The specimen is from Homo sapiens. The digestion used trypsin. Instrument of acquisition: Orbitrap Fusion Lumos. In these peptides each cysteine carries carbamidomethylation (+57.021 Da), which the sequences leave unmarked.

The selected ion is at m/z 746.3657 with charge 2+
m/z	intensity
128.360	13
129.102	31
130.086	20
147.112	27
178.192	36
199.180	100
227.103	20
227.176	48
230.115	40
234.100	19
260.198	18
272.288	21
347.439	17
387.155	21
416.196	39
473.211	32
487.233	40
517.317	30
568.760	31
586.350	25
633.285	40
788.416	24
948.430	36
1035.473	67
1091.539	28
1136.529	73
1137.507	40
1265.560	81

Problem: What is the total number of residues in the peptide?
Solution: The peptide has 12 residues.

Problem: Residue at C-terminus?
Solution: K = lysine.

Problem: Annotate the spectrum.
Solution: y1 147.112; y4 586.350; y6 788.416; y7 948.430; y8 1035.473; y9 1136.529; y9(2+) 568.760; y10 1265.560; y10(2+) 633.285; b2 227.176; y1-H2O 129.102; y1-NH3 130.086; a2 199.180

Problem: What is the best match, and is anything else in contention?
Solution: LLETSCSDRPWK (firm)

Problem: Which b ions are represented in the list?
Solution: b2.

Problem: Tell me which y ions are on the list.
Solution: y1, y4, y6, y7, y8, y9 and y10.